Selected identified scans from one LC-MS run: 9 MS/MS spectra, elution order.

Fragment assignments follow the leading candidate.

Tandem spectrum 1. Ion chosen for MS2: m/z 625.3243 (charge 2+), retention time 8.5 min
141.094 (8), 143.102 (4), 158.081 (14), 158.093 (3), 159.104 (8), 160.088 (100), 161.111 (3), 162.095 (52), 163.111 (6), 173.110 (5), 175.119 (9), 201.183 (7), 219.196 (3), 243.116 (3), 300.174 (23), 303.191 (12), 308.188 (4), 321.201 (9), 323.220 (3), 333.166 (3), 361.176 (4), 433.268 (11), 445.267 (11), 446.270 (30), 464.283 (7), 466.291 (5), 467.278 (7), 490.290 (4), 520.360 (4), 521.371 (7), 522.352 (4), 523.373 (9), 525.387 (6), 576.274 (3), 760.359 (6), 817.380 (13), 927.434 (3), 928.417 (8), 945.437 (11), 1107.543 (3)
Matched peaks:
158.093 → y1-NH3
175.119 → y1
433.268 → b1
490.290 → b2
576.274 → y6
760.359 → y8
817.380 → y9
Leading candidate: (itraq8)-QGPSGASGER
Probability correct: 0.90

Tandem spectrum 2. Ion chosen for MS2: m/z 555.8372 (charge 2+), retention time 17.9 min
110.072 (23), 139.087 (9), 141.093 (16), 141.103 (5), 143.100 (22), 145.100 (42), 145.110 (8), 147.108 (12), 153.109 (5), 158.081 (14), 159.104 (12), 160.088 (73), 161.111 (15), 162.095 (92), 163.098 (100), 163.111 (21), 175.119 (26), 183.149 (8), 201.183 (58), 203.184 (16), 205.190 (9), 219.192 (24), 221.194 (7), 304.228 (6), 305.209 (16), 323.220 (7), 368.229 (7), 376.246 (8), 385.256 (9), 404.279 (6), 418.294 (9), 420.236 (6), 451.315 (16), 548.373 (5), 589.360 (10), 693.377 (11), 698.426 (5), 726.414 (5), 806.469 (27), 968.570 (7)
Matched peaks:
110.072 → imm. H
175.119 → y1
305.209 → cleaved tag
368.229 → y3-NH3
385.256 → y3
418.294 → b1
589.360 → b3
693.377 → y6
698.426 → a4
726.414 → b4
Leading candidate: (itraq8)-LGNHPIR
Probability correct: 0.90

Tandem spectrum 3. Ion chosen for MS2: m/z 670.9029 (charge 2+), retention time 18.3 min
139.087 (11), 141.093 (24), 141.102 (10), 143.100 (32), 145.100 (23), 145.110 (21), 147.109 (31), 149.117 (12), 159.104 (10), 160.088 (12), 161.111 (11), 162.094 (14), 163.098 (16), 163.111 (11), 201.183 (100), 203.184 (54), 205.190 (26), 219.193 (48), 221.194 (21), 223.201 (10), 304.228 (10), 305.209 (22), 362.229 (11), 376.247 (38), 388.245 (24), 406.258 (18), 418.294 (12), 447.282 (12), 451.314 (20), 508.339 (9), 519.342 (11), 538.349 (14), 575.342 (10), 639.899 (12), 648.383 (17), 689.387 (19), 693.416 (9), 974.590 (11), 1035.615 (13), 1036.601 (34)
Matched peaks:
305.209 → cleaved tag
406.258 → b1
451.314 → y1
508.339 → y2
519.342 → b2
648.383 → b3
693.416 → y4
Leading candidate: (itraq8)-TIEANGK(itraq8)
Probability correct: 0.90

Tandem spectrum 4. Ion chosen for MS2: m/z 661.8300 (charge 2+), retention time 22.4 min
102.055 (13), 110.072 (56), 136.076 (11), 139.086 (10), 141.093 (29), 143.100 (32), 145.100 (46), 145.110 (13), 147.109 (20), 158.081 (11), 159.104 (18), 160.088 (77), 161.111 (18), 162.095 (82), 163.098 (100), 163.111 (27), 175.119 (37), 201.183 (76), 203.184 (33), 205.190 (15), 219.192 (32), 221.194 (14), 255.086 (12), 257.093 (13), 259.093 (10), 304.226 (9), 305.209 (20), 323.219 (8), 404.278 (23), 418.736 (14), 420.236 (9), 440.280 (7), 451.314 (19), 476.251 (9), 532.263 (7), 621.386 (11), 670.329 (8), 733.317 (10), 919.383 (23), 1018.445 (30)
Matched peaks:
102.055 → imm. E
110.072 → imm. H
175.119 → y1
404.278 → b1
733.317 → y5
919.383 → y7
Leading candidate: (itraq8)-VGEFC(cam)HNR
Probability correct: 0.90

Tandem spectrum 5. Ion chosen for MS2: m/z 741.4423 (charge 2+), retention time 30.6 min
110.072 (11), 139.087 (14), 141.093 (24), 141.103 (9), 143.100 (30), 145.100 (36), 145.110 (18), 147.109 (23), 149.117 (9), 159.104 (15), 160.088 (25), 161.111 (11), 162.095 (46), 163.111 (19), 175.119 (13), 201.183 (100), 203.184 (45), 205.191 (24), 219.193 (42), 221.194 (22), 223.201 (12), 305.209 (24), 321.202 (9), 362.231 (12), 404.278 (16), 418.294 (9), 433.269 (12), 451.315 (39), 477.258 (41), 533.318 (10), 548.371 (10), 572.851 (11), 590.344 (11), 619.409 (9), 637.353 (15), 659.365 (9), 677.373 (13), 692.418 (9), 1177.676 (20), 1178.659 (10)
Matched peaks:
305.209 → cleaved tag
362.231 → b1
451.315 → y1
477.258 → b2
548.371 → y2
590.344 → b3
659.365 → b4-H2O
677.373 → b4
692.418 → y4
Leading candidate: (itraq8)-GDISISGPK(itraq8)
Probability correct: 0.99

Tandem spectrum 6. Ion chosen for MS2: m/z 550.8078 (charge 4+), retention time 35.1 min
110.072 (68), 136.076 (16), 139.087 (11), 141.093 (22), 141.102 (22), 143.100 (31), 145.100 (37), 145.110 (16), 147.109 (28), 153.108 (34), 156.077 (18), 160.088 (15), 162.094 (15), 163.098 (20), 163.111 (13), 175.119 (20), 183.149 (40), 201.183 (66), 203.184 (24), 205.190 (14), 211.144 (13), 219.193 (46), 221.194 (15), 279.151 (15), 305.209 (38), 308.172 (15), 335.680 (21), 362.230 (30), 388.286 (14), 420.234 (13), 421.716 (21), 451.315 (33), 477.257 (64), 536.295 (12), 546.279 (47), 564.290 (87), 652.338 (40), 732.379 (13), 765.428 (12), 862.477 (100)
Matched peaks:
136.076 → imm. Y
175.119 → y1
305.209 → cleaved tag
362.230 → b1
477.257 → b2
536.295 → a3
546.279 → b3-H2O
564.290 → b3
652.338 → y5
732.379 → b5
765.428 → y6
862.477 → y7
Leading candidate: (itraq8)-GDSPASSK(itraq8)PISINYR
Probability correct: 0.99

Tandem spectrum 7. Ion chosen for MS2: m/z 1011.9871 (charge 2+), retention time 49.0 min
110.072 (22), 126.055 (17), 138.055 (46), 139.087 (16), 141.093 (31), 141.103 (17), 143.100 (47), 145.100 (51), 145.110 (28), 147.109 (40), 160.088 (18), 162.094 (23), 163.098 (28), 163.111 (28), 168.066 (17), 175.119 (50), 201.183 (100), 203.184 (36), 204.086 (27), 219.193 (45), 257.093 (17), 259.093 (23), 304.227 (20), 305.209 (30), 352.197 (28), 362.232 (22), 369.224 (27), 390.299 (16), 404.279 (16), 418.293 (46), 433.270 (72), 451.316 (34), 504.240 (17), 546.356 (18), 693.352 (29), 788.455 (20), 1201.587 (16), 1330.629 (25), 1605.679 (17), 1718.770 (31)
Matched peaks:
175.119 → y1
352.197 → y3-NH3
369.224 → y3
390.299 → a1
418.293 → b1
693.352 → b3
1201.587 → y10
1330.629 → y11
1605.679 → y13
Leading candidate: (itraq8)-LC(cam)DELTGQC(cam)IC(cam)PPR
Probability correct: 0.90

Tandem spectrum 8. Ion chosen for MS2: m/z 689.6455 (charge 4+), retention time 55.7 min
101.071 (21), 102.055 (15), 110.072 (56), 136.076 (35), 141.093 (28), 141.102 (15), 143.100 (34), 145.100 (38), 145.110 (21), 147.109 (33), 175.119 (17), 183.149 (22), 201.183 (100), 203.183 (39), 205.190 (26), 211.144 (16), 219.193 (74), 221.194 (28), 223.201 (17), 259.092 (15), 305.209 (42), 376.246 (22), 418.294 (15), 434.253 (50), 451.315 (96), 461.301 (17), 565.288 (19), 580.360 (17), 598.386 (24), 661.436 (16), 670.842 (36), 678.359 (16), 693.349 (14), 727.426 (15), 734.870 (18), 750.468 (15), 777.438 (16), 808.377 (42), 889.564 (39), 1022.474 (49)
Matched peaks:
101.071 → imm. Q
102.055 → imm. E
305.209 → cleaved tag
434.253 → b1
451.315 → y1
565.288 → b2
580.360 → y2
661.436 → y6 2+
693.349 → b3
808.377 → b4
889.564 → y5
1022.474 → b6
Leading candidate: (itraq8)-EMQDVDLAEVK(itraq8)PLVEK(itraq8)
Probability correct: 0.99

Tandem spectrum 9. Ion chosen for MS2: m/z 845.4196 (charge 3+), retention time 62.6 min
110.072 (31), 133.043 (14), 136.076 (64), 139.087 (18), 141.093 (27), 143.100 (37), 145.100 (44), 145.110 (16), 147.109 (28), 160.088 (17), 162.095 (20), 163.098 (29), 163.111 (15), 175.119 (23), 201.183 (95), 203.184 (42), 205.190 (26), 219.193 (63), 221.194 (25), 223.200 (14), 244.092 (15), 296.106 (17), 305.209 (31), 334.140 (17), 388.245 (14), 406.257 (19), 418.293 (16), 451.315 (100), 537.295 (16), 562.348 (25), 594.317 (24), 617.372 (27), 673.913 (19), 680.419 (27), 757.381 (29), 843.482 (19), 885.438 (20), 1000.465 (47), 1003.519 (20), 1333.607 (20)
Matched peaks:
133.043 → imm. C(cam)
136.076 → imm. Y
305.209 → cleaved tag
334.140 → int(DFA)
406.257 → b1
451.315 → y1
537.295 → b2
562.348 → y2-NH3
594.317 → b3
680.419 → y3
757.381 → b4
843.482 → y4
885.438 → b5
1000.465 → b6
1003.519 → y5
Leading candidate: (itraq8)-TMGYQDFADVVC(cam)YTQK(itraq8)
Probability correct: 0.99

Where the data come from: The sample under study is from Homo sapiens. The study looks for proteins that differ in uterosacral ligament connective tissue between women with pelvic organ prolapse and control women. Tissue from four prolapse patients and four controls was labelled with iTRAQ, and the labelled samples were pooled and analysed together; candidates were checked by western blot. Experimental condition: material: uterosacral ligament connective tissue. Proteolytic enzyme: trypsin. MS/MS acquired on Q Exactive.